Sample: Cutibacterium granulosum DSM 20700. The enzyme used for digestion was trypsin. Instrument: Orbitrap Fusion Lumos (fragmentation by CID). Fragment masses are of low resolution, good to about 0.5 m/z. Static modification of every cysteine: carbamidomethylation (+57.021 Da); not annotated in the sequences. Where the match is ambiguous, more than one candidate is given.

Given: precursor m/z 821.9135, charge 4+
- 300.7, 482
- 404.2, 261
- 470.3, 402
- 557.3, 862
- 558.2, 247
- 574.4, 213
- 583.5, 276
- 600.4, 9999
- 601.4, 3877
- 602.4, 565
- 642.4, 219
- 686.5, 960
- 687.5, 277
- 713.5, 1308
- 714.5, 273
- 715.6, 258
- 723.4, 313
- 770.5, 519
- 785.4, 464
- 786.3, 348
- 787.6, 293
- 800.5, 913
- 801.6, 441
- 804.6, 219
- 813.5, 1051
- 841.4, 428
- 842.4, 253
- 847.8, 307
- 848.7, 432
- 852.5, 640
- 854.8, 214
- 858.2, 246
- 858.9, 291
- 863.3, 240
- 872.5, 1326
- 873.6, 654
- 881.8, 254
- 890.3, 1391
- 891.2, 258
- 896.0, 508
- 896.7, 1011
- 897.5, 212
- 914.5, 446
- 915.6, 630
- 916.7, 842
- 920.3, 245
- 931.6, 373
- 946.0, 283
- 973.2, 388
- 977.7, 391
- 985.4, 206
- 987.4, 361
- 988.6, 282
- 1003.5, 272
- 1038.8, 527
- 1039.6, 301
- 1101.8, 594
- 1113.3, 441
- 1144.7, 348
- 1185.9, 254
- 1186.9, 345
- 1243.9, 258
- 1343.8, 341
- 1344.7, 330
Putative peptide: AINLAEHLDKTDQRENVEFFNSLPVNDR - 90%
Formula: C142H222N42O48 | Mass error: +0.8 ppm | Matched intensity: 45% | Cleavages seen: 6 of 27
Fragment matches:
600.4 → y5
601.4 → y5 13C
713.5 → y6
896.7 → y8-H2O
800.5 → y7
914.5 → y8
801.6 → y7 13C
977.7 → b9
714.5 → y6 13C
404.2 → y3